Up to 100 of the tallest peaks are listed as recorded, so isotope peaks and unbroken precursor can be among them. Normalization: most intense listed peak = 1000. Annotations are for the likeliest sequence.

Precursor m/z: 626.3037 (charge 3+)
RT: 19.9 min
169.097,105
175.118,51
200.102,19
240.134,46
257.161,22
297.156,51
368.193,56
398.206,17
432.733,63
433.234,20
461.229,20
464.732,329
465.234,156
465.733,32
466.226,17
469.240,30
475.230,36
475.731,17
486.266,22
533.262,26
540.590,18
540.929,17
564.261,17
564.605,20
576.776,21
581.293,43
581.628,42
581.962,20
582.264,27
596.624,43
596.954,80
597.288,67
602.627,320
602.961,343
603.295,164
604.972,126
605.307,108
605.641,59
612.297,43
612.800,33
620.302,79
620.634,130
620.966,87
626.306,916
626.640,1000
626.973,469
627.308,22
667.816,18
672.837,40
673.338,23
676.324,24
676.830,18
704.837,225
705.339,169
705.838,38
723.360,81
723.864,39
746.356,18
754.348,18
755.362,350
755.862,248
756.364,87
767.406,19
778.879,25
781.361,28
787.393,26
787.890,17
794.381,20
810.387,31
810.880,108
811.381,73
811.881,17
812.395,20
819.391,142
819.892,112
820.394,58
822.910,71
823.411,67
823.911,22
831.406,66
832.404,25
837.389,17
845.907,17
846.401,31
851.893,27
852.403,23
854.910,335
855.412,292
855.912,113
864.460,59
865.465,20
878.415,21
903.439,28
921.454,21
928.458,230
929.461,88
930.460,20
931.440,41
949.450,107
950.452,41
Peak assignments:
169.10: b2
175.12: y1
200.10: internal AQ
240.13: b3
297.16: internal PAQ
368.19: b4
398.21: internal PAQT
432.73: y8-CH4SO++
433.23: y8-CH4SO++ isotope
464.73: y8++
465.23: y8++ isotope
465.73: y8++ 2nd isotope
466.23: b10-H2O++
469.24: b5
475.23: b10++
475.73: b10++ isotope
486.27: y4
533.26: y9++
576.78: y10++
602.63: y17+++
602.96: y17+++ isotope
603.30: y17+++ 2nd isotope
604.97: precursor-CH4SO+++
605.31: precursor-CH4SO+++ isotope
605.64: precursor-CH4SO+++ 2nd isotope
612.30: y11++
612.80: y11++ isotope
620.30: precursor-H2O+++
620.63: precursor-NH3+++
620.97: precursor-NH3+++ isotope
626.31: precursor+++
626.64: precursor+++ isotope
626.97: precursor+++ 2nd isotope
627.31: precursor+++ 3rd isotope
667.82: y12-NH3++
672.84: y13-CH4SO++
673.34: y13-CH4SO++ isotope
676.32: y12++
676.83: y12++ isotope
704.84: y13++
705.34: y13++ isotope
705.84: y13++ 2nd isotope
723.36: y14-CH4SO++
723.86: y14-CH4SO++ isotope
746.36: y14-H2O++
755.36: y14++
755.86: y14++ isotope
756.36: y14++ 2nd isotope
767.41: y7-CH4SO
787.39: y15-CH4SO++
787.89: y15-CH4SO++ isotope
794.38: b16++
810.39: y15-H2O++
810.88: y15-NH3++
811.38: y15-NH3++ isotope
811.88: y15-NH3++ 2nd isotope
812.40: b9
819.39: y15++
819.89: y15++ isotope
820.39: y15++ 2nd isotope
822.91: y16-CH4SO++
823.41: y16-CH4SO++ isotope
823.91: y16-CH4SO++ 2nd isotope
831.41: y7
832.40: y7 isotope
845.91: y16-H2O++
846.40: y16-NH3++
851.89: b17++
854.91: y16++
855.41: y16++ isotope
855.91: y16++ 2nd isotope
864.46: y8-CH4SO
865.47: y8-CH4SO isotope
903.44: y17++
921.45: a10
928.46: y8
929.46: y8 isotope
930.46: y8 2nd isotope
931.44: b10-H2O
949.45: b10
950.45: b10 isotope
Peptide candidates:
- APAQTGQASHPPM[Oxidation]TPVDR - 99%
PTMs: oxidation on M13
Molecular formula: C78H125N25O27S
Mass error: -0.3 ppm
Intensity explained: 94%
Cleavages seen: 14 of 17
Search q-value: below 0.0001
Taxon: Ferrimicrobium acidiphilum
Measured neutral mass: 1875.889 Da
Order not shown by the fragments: P12-T14, P15-V16

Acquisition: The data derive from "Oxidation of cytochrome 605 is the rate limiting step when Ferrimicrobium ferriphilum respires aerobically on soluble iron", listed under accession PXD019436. The sample was obtained from Ferrimicrobium acidiphilum DSM 19497. Experimental condition: strain: DSM 19497; material: cells. The protein sample was treated with trypsin for digestion. MS/MS on Orbitrap Fusion, fragmentation by HCD.